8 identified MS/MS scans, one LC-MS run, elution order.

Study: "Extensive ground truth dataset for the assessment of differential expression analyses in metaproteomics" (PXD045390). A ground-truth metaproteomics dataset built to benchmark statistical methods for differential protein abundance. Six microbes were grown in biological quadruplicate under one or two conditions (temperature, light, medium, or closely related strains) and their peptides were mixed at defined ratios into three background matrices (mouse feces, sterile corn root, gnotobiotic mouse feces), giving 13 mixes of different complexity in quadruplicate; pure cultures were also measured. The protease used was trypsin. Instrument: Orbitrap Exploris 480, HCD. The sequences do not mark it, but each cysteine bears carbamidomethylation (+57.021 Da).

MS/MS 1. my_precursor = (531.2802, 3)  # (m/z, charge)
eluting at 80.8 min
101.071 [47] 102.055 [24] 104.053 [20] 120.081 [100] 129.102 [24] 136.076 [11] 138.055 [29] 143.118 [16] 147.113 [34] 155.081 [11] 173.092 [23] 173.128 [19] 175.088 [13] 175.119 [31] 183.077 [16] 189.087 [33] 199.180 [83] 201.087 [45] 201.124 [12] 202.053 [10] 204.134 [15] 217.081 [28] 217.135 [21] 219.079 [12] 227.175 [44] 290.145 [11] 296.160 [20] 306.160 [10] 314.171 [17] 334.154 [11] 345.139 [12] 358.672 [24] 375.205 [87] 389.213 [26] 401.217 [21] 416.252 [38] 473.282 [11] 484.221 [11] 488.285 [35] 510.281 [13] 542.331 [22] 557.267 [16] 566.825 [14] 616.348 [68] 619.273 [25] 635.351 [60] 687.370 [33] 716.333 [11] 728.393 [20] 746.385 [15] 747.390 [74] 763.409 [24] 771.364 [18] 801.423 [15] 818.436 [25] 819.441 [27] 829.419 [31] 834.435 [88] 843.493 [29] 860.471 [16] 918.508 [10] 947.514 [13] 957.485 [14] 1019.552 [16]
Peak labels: y1 +R = 175.12, y2 +D = 290.15, y3 +V = 389.21, y4 +V = 488.29, y5 +F = 635.35, y6 +Q = 763.41, b6 = 716.33, b6++ = 358.67, b7 +L = 829.42, b8 +Q = 957.49, y6-NH3 = 746.39, a7 = 801.42, Q immonium = 101.07, E immonium = 102.06, F immonium = 120.08
Assignment: FERGEPLQFVVDR (prob. 99%)
Order not fixed by the main ion series: F1-P6
Further peaks fit a co-eluting peptide: EAIMGAIPMK, 2+, precursor 530.78. Ions: y1 = 147.11, b2 = 201.09, b3 = 314.17, y3 = 375.21, y6 = 616.35, y7 = 747.39, y8 = 860.47

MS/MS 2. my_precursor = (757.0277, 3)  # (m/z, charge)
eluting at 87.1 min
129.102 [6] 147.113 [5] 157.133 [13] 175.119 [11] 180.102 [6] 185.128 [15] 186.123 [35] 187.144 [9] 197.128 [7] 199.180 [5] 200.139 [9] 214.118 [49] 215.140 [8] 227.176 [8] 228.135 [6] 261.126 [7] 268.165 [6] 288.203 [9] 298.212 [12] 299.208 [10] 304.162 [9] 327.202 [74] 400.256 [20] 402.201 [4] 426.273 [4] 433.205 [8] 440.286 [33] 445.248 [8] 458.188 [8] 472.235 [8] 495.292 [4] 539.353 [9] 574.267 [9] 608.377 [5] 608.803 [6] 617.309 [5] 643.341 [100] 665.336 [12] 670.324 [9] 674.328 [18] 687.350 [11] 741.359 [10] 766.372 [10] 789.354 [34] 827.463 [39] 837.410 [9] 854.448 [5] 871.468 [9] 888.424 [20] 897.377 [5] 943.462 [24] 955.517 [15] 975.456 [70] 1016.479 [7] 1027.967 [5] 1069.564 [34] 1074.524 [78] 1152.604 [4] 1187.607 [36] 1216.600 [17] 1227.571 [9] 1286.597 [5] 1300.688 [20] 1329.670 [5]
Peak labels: y1 +R = 175.12, y2 +L = 288.20, y6 = 766.37, y7 +A = 837.41, y18++ = 1027.97, b2 +LT = 215.14, b2-H2O = 197.13, b3-H2O = 268.17, b12-NH3 = 1286.60, a2 = 187.14
Assignment: LTATDAPKFEDNEATFDDLR (prob. 90%)
Protein: DUF1993 domain-containing protein (RL4656, Q1MAA0) | Taxon: Rhizobium johnstonii | Order not fixed by the main ion series: L1-T2, A3-E13, T15-D18
Further peaks fit a co-eluting peptide: NVLIVSVDGGCPGVK, 2+, precursor 757.41. Ions: y1 = 147.11, b2 = 214.12, b3 = 327.20, y4 = 400.26, b4 = 440.29, b5 = 539.35, y6 = 617.31, y7 = 674.33, y8 = 789.35, y9 = 888.42, y10 = 975.46, y11 = 1074.52, y12 = 1187.61, y13 = 1300.69

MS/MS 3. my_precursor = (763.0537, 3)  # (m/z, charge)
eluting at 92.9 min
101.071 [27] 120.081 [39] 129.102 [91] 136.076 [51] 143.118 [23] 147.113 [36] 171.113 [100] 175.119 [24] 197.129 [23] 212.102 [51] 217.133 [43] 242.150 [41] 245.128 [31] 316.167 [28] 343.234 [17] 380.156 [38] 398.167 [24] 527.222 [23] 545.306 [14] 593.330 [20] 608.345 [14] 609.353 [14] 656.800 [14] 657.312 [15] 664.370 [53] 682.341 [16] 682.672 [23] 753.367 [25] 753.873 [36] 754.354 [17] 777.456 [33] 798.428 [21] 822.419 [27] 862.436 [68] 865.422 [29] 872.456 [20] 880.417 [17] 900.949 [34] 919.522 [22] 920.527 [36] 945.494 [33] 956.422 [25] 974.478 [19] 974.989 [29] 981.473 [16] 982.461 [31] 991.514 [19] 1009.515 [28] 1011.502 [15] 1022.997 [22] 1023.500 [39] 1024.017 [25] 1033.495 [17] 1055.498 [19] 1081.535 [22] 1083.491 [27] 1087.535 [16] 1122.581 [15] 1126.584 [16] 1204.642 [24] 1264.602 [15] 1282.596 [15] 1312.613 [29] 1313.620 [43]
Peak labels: y1 +K = 147.11, y3 +PV = 343.23, y5 +YS = 593.33, y6 +A = 664.37, y7 +L = 777.46, y11 = 1204.64, y16++ = 822.42, y18++ +FV = 945.49, b5 = 398.17, b12 = 1083.49, y1-H2O = 129.10, y10-H2O++ = 545.31, b5-H2O = 380.16, b6-H2O = 527.22, a3 = 212.10, a12 = 1055.50, Q immonium = 101.07, F immonium = 120.08, Y immonium = 136.08
Assignment: [-17.0265]-QGAGTFVSAHGSPTTQLAYSPVK (prob. 90%)
Order not fixed by the main ion series: Q1-T5, F6-V7, S8-S12, P13-Q16, Y19-S20, P21-V22

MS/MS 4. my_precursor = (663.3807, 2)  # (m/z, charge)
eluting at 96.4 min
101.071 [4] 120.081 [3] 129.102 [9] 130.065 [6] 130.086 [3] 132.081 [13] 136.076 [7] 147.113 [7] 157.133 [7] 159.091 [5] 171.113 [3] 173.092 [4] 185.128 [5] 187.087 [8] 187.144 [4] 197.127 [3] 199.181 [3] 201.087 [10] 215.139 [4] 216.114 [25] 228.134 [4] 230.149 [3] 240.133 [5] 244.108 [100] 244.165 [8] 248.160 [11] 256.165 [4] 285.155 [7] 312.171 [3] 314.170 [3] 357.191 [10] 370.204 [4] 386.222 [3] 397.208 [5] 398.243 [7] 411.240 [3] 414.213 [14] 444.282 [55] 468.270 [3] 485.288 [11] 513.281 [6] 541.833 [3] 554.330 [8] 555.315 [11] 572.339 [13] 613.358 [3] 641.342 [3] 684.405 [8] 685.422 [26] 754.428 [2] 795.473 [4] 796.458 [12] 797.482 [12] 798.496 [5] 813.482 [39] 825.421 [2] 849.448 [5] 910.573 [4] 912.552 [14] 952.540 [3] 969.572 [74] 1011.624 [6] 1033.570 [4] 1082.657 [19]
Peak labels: y1 +K = 147.11, y2 +T = 248.16, y4 +PV = 444.28, y5 +Q = 572.34, y6 +I = 685.42, y7 +Q = 813.48, y8 +V = 912.55, y9 +G = 969.57, y9++ = 485.29, y10 +L = 1082.66, y10++ = 541.83, b2 +GW = 244.11, b3 +L = 357.19, b4 +G = 414.21, b5 +V = 513.28, b6 +Q = 641.34, b7 +I = 754.43, y1-H2O = 129.10, y1-NH3 = 130.09, y2-H2O = 230.15, y5-H2O = 554.33, y5-NH3 = 555.32, y7-H2O = 795.47, y7-NH3 = 796.46, y7-H2O++ = 398.24, y9-NH3 = 952.54, a2 = 216.11, a4 = 386.22, int(LG) = 171.11, int(PV) = 197.13, int(VQ) = 228.13, int(GVQ) = 285.16, Q immonium = 101.07, W immonium = 159.09
Assignment: GWLGVQIQPVTK (prob. 99%)
Order not fixed by the main ion series: G1-W2, P9-V10
Further peaks fit a co-eluting peptide: AEITLLAQQLPK, 2+, precursor 662.90. Ions: b2 = 201.09, y2 = 244.17, b3 = 314.17, y6 = 684.41, y7 = 797.48, y8 = 910.57, y9 = 1011.62

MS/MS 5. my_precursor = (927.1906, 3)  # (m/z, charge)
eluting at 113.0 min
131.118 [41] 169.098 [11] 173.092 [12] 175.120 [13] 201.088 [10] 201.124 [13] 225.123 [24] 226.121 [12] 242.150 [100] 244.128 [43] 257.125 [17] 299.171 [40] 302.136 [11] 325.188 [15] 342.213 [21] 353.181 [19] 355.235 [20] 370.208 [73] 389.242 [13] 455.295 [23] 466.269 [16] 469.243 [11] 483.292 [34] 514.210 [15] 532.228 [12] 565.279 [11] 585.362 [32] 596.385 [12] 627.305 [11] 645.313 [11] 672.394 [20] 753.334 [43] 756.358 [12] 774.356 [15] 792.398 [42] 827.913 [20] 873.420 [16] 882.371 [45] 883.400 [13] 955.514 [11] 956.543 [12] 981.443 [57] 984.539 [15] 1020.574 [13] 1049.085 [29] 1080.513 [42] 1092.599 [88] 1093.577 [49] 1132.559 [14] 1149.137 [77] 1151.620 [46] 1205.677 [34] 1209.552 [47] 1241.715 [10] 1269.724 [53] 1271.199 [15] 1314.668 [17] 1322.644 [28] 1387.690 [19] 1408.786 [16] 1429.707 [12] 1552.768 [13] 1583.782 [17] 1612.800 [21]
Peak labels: y3 +LEK = 389.24, y5 +PV = 585.36, y6 +S = 672.39, y9 +ANV = 956.54, y19++ = 1020.57, y20++ +G = 1049.09, y21++ +S = 1092.60, y22++ +I = 1149.14, y23++ +I = 1205.68, y25++ +GA = 1269.72, b2 +LQ = 242.15, b3 +G = 299.17, b4 +A = 370.21, b5 +I = 483.29, b6 +I = 596.39, b2-NH3 = 225.12, b4-NH3 = 353.18, b5-NH3 = 466.27, a4 = 342.21, a5 = 455.30, int(IS) = 201.12, int(QGA) = 257.13, int(GAII) = 355.24
Assignment: LQGAIISGGGQFRPTLNLANVSPVLEK (prob. 90%)
Order not fixed by the main ion series: L1-Q2, G9-L18, A19-V21, P23-V24, L25-K27
Further peaks fit a co-eluting peptide: TAETELEVVEGMQFDR, 2+, precursor 927.43. Ions: b2 = 173.09, y1 = 175.12, b3 = 302.14, b5 = 532.23, b6 = 645.31, y6 = 753.33, b7 = 774.36, b8 = 873.42, y8 = 981.44, y9 = 1080.51, y10 = 1209.55, y11 = 1322.64

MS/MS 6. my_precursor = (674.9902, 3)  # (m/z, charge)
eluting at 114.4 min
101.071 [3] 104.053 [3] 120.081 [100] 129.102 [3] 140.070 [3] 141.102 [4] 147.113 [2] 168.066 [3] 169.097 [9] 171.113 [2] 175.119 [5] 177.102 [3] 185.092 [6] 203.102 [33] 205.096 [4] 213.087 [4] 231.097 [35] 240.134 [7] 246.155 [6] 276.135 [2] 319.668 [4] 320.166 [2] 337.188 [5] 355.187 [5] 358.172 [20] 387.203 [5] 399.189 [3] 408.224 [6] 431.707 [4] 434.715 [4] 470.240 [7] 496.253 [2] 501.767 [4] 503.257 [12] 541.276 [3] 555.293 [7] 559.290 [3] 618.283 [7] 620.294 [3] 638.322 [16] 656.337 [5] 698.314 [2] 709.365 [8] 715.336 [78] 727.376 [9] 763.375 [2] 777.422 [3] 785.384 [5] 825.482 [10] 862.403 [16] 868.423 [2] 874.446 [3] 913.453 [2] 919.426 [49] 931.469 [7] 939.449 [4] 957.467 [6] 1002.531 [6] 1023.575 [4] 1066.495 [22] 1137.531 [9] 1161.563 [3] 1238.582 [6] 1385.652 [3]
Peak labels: y1 +R = 175.12, y2 +A = 246.16, y4 +QE = 503.26, y5 +D = 618.28, y6 +P = 715.34, y6++ = 358.17, y7 +F = 862.40, y7++ = 431.71, y8 +G = 919.43, y9 +F = 1066.50, y10 +A = 1137.53, y11 +T = 1238.58, y12 +F = 1385.65, b2 +TE = 231.10, b4 +PA = 399.19, b8 = 785.38, b10 +TA = 957.47, b12 +FG = 1161.56, y6-NH3 = 698.31, b2-H2O = 213.09, b9-H2O = 868.42, b10-H2O = 939.45, a2 = 203.10, int(PA-CO) = 141.10, int(PA) = 169.10, int(FG-CO) = 177.10, int(FG) = 205.10, int(APA) = 240.13, int(AFG) = 276.14, int(PAPA) = 337.19, int(PAAF) = 387.20, int(PAPAA) = 408.22, int(PAPAAF) = 555.29, int(PAAFTA) = 559.29, Q immonium = 101.07, F immonium = 120.08
Assignment: TEPAPAAFTAFGFPDQEAR (prob. 99%)
Order not fixed by the main ion series: T1-E2, P3-A4, P5-A7, Q16-E17

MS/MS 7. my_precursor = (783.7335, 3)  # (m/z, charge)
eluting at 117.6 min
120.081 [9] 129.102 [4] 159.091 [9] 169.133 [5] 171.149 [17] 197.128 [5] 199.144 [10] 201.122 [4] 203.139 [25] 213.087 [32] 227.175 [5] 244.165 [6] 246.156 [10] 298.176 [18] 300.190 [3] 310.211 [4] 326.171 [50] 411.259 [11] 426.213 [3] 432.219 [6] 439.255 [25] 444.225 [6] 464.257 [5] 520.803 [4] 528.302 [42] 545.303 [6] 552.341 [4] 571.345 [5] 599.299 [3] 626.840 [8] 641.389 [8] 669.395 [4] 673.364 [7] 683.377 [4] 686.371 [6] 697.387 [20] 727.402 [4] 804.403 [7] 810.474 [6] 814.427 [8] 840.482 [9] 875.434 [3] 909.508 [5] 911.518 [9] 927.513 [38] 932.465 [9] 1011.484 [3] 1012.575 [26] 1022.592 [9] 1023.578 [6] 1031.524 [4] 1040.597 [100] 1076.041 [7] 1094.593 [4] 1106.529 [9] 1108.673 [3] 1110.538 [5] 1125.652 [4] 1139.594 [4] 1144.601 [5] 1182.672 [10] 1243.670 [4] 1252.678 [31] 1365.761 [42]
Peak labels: y2 +AR = 246.16, y4 +AD = 432.22, y5 +I = 545.30, y6 +Q = 673.36, y7 +M = 804.40, y8 +A = 875.43, y9 +G = 932.47, y11 +SS = 1106.53, y20++ = 1076.04, b2 +VV = 199.14, b3 +T = 300.19, b5 +LD = 528.30, b9 = 1031.52, b10 +I = 1144.60, b11 +V = 1243.67, a2 = 171.15
Assignment: VVTLDTMRDIVSSGAMQIADAR (prob. 99%)
Order not fixed by the main ion series: L4-D5, T6-D9, A19-D20, A21-R22

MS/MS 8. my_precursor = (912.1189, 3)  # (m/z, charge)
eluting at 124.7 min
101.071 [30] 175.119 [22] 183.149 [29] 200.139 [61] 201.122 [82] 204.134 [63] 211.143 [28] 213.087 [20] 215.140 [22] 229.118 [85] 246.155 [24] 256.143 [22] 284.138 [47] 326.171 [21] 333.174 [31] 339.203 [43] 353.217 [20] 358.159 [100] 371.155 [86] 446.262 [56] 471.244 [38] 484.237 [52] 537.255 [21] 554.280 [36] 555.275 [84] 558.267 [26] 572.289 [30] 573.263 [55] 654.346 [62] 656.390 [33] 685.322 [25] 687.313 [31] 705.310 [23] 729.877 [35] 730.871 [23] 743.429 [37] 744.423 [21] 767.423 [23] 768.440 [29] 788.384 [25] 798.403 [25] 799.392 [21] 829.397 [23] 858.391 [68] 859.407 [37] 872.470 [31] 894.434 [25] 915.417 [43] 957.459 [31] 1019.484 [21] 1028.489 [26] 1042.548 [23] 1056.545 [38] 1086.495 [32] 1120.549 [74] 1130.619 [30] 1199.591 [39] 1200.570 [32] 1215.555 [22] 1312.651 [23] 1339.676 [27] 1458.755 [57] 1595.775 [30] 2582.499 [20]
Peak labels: y2 +GK = 204.13, y3 +E = 333.17, y4 +L = 446.26, y6 +PI = 656.39, y7 +S = 743.43, y8 +E = 872.47, y10 +TM[+15.9949] = 1120.55, y13 +PLQ = 1458.76, y13++ = 729.88, b2 +DL = 229.12, b3 +E = 358.16, b4 +L = 471.24, b5 +T = 572.29, b5-H2O = 554.28, b6-H2O = 685.32, b8-H2O = 915.42, b9-H2O = 1028.49, a2 = 201.12, int(PLQ) = 339.20, Q immonium = 101.07
Assignment: DLELTMETIETPLQTM[+15.9949]ESPILEGK (prob. 99%)
Order not fixed by the main ion series: D1-L2, M6-T11, P12-Q14, T15-M16, P19-I20, G23-K24
Further peaks fit a co-eluting peptide: NIPWLIEVGIDPDDAR, 2+, precursor 911.97. Ions: y1 = 175.12, y2 = 246.16, y5 = 573.26, y8 = 858.39, y9 = 957.46, y10 = 1086.50, y11 = 1199.59